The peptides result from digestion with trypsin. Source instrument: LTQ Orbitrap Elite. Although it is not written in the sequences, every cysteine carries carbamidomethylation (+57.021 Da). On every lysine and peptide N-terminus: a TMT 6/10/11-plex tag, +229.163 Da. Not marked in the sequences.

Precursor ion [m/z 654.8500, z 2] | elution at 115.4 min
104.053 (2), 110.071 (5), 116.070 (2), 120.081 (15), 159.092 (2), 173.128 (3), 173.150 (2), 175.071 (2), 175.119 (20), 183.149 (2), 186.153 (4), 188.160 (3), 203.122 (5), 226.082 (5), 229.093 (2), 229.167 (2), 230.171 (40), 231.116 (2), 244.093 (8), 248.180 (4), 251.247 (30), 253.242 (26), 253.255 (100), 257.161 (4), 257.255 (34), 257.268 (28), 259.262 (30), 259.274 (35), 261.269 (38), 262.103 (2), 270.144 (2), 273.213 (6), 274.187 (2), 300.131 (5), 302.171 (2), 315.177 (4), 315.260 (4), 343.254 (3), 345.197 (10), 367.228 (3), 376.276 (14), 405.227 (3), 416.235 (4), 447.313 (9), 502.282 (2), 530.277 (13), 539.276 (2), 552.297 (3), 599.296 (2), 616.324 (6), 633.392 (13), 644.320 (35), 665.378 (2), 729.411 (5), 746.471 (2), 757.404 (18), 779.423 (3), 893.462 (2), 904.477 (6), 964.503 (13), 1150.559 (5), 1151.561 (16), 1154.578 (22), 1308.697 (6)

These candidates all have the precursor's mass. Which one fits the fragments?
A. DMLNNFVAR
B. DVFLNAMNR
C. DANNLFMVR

(C)
Count of matched b and y ions: 3 for A, 3 for B and 14 for C.

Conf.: 0.99
Marked peaks:
imm. M: 104.053
imm. F: 120.081
y1: 175.119
whole tag: 230.171
y2-NH3: 257.161
y2: 274.187
ANN internal: 300.131
b1: 345.197
y3: 405.227
b2: 416.235
a3: 502.282
b3: 530.277
y4: 552.297
a4: 616.324
b4: 644.320
y5: 665.378
a5: 729.411
b5: 757.404
y6: 779.423
y7: 893.462
b6: 904.477
y8: 964.503
precursor: 1308.697